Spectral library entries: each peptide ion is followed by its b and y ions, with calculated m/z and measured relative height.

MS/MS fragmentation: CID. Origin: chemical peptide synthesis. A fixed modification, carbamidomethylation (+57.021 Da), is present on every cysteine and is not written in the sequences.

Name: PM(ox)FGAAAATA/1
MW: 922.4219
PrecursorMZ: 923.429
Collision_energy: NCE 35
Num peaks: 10
262.140 1 y3
392.164 10 b3
449.185 8 b4
520.222 20 b5
591.260 39 b6
662.297 50 b7
679.341 17 y8
733.334 100 b8
826.376 3 y9
834.381 44 b9

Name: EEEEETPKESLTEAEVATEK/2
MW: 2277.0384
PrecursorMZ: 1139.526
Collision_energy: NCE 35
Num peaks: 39
377.203 10 y3
388.135 4 b3
448.240 13 y4
517.178 2 b4
547.309 17 y5
646.220 3 b5
676.351 7 y6
701.815 2 b12++
717.870 3 y13++
747.388 26 y7
766.396 10 y14++
816.920 13 y15++
844.321 2 b7
866.376 7 b15++
876.431 13 y8
881.441 8 y16++
945.963 10 y17++
951.429 2 b17++
972.416 3 b8
977.479 20 y9
1001.952 12 b18++
1010.484 30 y18++
1066.474 10 b19++
1075.005 4 y19++
1090.563 13 y10
1101.458 9 b9
1177.595 31 y11
1188.490 3 b10
1301.574 6 b11
1306.637 22 y12
1402.622 2 b12
1434.732 6 y13
1531.665 100 b13
1602.702 6 b14
1632.833 17 y15
1731.744 9 b15
1761.875 2 y16
1830.813 8 b16
1901.850 3 b17

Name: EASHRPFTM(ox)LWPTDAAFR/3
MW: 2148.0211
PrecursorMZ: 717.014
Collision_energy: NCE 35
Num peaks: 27
389.198 12 y7++
393.224 1 y3
464.262 9 y4
482.238 5 y8++
537.245 4 b9++
538.780 2 y9++
579.289 7 y5
581.279 5 b5
593.787 21 b10++
662.821 2 y11++
678.332 29 b6
680.336 5 y6
686.827 49 b11++
736.356 1 y12++
777.389 100 y7
784.882 4 y13++
785.877 7 b13++
825.400 2 b7
843.391 4 b14++
862.932 3 y14++
878.909 1 b15++
931.462 5 y15++
963.468 13 y8
974.978 4 y16++
1076.552 3 y9
1186.567 3 b10
1372.647 3 b11

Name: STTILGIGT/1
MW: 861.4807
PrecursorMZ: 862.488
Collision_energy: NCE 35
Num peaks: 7
403.219 3 b4
460.277 13 y5
516.303 14 b5
573.361 27 y6
674.408 4 y7
686.408 100 b7
743.430 39 b8